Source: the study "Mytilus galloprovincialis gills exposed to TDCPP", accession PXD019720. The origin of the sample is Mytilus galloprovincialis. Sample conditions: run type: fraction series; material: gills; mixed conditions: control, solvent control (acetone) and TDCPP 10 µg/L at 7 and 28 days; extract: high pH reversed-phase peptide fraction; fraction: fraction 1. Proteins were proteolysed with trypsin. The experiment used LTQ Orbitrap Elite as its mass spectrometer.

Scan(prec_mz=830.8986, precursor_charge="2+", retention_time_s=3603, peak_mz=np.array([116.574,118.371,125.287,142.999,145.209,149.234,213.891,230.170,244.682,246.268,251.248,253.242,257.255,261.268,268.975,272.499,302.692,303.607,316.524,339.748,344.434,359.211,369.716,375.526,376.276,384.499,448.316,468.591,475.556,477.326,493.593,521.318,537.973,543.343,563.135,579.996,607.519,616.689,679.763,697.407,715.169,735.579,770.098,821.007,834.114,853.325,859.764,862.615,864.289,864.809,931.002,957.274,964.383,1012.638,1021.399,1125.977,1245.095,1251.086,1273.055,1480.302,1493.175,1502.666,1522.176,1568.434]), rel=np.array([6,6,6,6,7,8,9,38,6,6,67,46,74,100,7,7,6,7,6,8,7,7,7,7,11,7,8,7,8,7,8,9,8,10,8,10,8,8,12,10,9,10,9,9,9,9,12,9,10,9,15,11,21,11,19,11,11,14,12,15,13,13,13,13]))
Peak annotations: 230.17 (tag ion) | 359.21 (b1) | 376.28 (y1) | 477.33 (y2) | 697.41 (y4) | 964.38 (b6) | 1021.40 (b7)
ID: (tmt)-EQSC(cam)DDGYTK(tmt) - 0.90
Molecular formula: C63[13C]8H111N15[15N]2O26S
Calculated mass: 1659.7816 Da
Error: +0.6 ppm
Matched intensity: 13%
Protein: Uncharacterized protein (MGAL_10B089393, A0A8B6H5D0)
Residues: 59-68
Taxon: Mytilus galloprovincialis
Order not fixed by the main ion series: Q2-D6